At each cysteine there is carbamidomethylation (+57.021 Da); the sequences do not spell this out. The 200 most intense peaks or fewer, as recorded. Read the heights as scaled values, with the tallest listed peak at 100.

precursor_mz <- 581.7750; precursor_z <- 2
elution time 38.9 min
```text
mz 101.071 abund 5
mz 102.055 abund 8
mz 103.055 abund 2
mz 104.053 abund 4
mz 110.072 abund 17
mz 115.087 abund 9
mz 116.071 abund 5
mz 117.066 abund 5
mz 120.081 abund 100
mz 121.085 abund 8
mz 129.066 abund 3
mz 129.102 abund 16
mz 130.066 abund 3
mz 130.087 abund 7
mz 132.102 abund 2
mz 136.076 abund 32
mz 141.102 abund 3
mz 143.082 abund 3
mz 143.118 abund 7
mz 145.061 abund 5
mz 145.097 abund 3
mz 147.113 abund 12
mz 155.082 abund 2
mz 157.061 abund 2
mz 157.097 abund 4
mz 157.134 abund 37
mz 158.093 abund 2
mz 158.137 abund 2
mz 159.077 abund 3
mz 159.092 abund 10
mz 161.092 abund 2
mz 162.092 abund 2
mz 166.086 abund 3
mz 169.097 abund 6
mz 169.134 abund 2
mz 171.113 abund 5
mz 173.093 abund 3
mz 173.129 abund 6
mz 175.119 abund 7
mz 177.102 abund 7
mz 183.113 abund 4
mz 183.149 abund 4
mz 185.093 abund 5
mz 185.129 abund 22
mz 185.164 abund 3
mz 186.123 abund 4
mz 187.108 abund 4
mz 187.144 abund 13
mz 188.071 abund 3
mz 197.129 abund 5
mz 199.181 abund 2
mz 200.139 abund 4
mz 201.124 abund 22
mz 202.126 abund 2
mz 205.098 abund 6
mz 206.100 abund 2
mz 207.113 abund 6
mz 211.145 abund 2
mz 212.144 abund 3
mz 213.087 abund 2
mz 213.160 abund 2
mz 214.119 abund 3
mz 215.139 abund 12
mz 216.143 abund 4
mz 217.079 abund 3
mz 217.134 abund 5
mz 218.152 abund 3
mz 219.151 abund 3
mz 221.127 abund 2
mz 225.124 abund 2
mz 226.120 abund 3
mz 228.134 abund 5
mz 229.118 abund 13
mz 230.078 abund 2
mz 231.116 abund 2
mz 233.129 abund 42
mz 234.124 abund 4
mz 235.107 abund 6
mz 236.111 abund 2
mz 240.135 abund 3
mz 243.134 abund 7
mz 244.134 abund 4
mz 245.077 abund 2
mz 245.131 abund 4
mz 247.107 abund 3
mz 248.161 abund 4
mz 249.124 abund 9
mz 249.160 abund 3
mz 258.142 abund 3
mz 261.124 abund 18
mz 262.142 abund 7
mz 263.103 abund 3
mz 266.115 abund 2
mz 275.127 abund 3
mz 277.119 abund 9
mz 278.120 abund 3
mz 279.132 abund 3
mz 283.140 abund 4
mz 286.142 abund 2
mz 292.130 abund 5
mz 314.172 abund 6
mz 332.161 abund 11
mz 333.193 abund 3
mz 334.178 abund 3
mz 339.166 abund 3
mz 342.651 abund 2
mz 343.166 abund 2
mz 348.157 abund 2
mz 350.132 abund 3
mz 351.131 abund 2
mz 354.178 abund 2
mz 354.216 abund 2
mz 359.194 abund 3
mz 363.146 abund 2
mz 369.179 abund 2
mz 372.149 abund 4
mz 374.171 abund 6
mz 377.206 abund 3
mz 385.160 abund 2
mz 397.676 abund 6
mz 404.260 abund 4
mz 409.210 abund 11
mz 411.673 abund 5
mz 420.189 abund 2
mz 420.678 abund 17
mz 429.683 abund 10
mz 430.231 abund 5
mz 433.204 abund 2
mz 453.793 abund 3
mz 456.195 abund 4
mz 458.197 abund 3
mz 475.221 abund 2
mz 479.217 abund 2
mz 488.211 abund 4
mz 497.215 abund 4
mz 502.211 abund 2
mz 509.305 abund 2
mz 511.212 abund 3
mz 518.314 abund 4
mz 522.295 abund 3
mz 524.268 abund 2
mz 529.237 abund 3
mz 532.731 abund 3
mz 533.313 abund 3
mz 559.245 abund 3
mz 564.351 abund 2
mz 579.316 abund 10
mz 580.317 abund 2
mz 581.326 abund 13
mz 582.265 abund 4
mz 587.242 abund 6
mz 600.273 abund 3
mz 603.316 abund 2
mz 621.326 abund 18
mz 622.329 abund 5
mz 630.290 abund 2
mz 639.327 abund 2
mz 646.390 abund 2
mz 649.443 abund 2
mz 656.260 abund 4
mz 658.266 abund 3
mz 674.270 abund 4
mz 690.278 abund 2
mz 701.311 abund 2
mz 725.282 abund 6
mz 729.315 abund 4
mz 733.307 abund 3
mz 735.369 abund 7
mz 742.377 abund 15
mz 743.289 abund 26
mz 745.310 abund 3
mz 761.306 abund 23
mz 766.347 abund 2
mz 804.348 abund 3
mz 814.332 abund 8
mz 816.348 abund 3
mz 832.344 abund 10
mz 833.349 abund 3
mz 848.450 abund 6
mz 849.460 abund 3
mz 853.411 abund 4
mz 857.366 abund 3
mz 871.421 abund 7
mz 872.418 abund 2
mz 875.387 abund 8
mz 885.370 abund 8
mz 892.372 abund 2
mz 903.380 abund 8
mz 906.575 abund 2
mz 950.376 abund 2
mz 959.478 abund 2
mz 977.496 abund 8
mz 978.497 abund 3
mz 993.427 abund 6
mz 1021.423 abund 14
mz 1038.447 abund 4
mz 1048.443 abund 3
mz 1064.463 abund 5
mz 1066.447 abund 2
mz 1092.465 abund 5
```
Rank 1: SGFEYGLFDK - probable, 95%
PTMs: none; Share of listed intensity explained: 22%; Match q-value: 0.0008; Protein's organism: Saccharomyces cerevisiae; Measured neutral mass: 1161.535 Da; Peptide ends: one end was not made by the enzyme
Identified fragments:
mz,ion
102.06,imm. E
117.07,a_2
120.08,imm. F
121.09,imm. F 13C
129.10,y_1-H2O
130.09,y_1-NH3
136.08,imm. Y
145.06,b_2
147.11,y_1
262.14,y_2
292.13,b_3
334.18,internal-YGL
409.21,y_3
522.30,y_4
579.32,y_5
580.32,y_5 13C
742.38,y_6
853.41,y_7-H2O
871.42,y_7
872.42,y_7 13C

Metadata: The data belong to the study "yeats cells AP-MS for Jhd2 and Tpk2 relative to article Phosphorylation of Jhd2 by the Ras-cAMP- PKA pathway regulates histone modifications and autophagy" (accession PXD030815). organism=Saccharomyces cerevisiae. Conditions of this sample: material: affinity-purified protein complexes from cell lysate; medium: YPD rich medium; time: grown to OD600 1.0; extract: anti-FLAG or IgG bead affinity purification, on-bead trypsin digest. The protease here was trypsin. Measured on Q Exactive HF (HCD).